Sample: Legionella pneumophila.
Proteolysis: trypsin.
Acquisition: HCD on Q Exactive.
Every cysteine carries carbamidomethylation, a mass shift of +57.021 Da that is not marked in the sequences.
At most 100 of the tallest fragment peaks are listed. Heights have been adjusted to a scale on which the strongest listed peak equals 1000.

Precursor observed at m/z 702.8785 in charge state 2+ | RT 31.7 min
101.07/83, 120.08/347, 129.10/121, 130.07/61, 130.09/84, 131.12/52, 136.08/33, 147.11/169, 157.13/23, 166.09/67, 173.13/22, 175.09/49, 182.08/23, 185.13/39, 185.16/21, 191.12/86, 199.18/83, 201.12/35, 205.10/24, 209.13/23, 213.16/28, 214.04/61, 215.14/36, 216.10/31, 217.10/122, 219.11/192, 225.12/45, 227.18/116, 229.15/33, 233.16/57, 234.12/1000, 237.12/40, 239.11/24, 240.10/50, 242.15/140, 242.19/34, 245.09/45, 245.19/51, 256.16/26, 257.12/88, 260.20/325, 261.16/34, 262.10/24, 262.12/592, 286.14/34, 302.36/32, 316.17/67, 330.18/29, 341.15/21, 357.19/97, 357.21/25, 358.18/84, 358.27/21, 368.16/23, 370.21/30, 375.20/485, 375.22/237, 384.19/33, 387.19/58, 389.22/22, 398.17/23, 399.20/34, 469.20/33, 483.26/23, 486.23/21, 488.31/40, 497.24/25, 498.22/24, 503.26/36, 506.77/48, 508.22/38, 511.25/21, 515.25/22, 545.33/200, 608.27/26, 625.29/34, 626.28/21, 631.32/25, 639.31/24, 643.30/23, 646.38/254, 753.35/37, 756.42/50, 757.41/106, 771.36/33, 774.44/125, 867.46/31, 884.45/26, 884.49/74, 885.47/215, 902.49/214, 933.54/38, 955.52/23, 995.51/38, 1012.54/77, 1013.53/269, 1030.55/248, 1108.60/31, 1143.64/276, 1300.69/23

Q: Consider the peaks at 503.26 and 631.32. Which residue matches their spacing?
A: The match is glutamine (Q): gap 128.06, residue mass 128.06.

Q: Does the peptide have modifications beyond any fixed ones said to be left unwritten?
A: None.

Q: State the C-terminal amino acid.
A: Lysine, K.

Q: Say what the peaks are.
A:
ion	m/z
y1	147.11
y2	260.20
y3	375.22
y4	488.31
y5	545.33
y6	646.38
y7	774.44
y8	902.49
y9	1030.55
y10	1143.64
b2	262.12
b3	375.20
b4	503.26
b5	631.32
y1-H2O	129.10
y1-NH3	130.09
y2-H2O	242.19
y3-H2O	357.21
y7-H2O	756.42
y7-NH3	757.41
y8-H2O	884.49
y8-NH3	885.47
y9-H2O	1012.54
y9-NH3	1013.53
y9-H2O 2+	506.77
b2-NH3	245.09
b3-H2O	357.19
b3-NH3	358.18
b4-NH3	486.23
a2	234.12
int. FL-CO	233.16
int. LQ	242.15
int. QQ	257.12
int. FL	261.16
int. GID	286.14
int. LQQ	370.21
int. TGID	387.19
int. FLQ	389.22
Imm-Q	101.07
Imm-F	120.08

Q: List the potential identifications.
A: NFLQQQTGIDLK
Assignment confidence: 0.99
Other possibilities: none in contention

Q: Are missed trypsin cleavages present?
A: It has none.

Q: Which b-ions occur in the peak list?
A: b2, b3, b4 and b5.

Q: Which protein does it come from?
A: D-alanyl-D-alanine carboxypeptidase (dacB, A0A128MI71), residues 339 to 350.